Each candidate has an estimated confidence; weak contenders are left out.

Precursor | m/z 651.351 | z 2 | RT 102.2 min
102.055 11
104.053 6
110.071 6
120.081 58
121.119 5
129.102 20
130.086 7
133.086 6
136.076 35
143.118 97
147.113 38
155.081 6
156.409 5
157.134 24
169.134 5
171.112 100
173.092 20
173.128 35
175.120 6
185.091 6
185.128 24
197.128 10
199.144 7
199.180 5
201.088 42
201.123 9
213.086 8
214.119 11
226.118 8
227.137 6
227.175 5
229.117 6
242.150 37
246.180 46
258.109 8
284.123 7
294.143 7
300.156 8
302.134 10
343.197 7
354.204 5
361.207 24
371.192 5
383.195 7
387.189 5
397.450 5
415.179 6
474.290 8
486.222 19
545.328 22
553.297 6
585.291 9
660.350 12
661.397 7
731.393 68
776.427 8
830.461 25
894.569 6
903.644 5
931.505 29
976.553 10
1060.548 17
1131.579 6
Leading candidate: GLAETVADALDVK (prob. 99%)
Mods: none
Elemental formula: C56H96N14O21
Share of listed intensity explained: 73%
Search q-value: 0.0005
Stretches of unproven order: G1-L2
Ion assignments:
| m/z | ion |
|---|---|
| 147.113 | y1 |
| 246.180 | y2 |
| 361.207 | y3 |
| 474.290 | y4 |
| 545.328 | y5 |
| 660.350 | y6 |
| 731.393 | y7 |
| 830.461 | y8 |
| 931.505 | y9 |
| 1060.548 | y10 |
| 1131.579 | y11 |
| 171.112 | b2 |
| 242.150 | b3 |
| 371.192 | b4 |
| 129.102 | y1-H2O |
| 130.086 | y1-NH3 |
| 343.197 | y3-H2O |
| 553.297 | b6-H2O |
| 143.118 | a2 |
| 157.134 | internal LA-CO |
| 173.092 | internal AE-CO |
| 173.128 | internal TV-CO |
| 185.128 | internal LA |
| 201.088 | internal AE |
| 201.123 | internal TV |
| 229.117 | internal LD |
| 258.109 | internal ADA |
| 284.123 | internal AET-H2O |
| 300.156 | internal DAL |
| 302.134 | internal AET |
| 387.189 | internal TVAD |
| 415.179 | internal DALD |
| 102.055 | imm E |

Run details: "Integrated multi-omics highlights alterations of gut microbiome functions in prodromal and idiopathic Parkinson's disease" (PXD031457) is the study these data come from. Experimental condition: organism: human gut metagenome; material: feces. Protease used: trypsin. Instrument used: Q Exactive HF.